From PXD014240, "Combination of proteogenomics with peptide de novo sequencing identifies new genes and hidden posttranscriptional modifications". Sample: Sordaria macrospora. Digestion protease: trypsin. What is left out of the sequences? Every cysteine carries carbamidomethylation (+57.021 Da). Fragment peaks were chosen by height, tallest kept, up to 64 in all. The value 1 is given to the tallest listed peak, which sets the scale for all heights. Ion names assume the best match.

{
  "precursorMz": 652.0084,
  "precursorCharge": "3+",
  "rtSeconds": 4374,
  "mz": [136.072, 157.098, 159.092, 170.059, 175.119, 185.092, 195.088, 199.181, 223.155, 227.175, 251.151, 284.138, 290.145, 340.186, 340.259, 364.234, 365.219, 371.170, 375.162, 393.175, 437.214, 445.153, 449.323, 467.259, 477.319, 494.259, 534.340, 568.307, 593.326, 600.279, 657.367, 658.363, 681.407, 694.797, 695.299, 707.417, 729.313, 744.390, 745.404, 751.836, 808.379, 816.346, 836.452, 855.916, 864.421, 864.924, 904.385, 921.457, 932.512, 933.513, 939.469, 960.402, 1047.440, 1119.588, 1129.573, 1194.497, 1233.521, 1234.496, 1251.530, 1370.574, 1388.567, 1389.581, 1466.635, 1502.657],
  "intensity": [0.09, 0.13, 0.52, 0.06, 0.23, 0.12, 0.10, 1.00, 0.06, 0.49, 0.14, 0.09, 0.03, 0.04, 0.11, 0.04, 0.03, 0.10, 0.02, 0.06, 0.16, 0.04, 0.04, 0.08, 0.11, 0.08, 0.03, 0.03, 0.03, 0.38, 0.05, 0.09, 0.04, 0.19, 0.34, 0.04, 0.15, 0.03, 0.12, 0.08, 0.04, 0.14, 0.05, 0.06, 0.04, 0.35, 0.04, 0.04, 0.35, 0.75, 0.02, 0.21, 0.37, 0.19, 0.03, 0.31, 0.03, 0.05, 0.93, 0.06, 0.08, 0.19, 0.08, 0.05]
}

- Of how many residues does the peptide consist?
  Length: 17 residues.

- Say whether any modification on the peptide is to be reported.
  No, none.

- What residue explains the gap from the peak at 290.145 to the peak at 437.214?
  The interval measures 147.069 and matches phenylalanine (F), residue mass 147.068.

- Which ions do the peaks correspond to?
  175.119 → y1
290.145 → y2
437.214 → y3
600.279 → y4
729.313 → y5
816.346 → y6
960.402 → y8
1047.440 → y9
1194.497 → y10
1251.530 → y11
1388.567 → y12
694.797 → y12++
864.421 → y15++
227.175 → b2
340.259 → b3
1233.521 → y11-H2O
1234.496 → y11-NH3
1370.574 → y12-H2O
855.916 → y15-NH3++
199.181 → a2
195.088 → internal HG
223.155 → internal LH-CO
251.151 → internal LH
364.234 → internal LLH
477.319 → internal LLLH

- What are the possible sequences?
  LILLLHGFSGSSEYFDR
Match probability: 99%

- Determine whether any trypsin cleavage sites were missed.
  No, none.

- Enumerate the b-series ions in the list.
  b2 and b3.

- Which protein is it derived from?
  AB hydrolase-1 domain-containing protein (SMACR_09322, A0A8S8ZMF7), residues 89 to 105.

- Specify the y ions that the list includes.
  y1, y2, y3, y4, y5, y6, y8, y9, y10, y11, y12 and y15.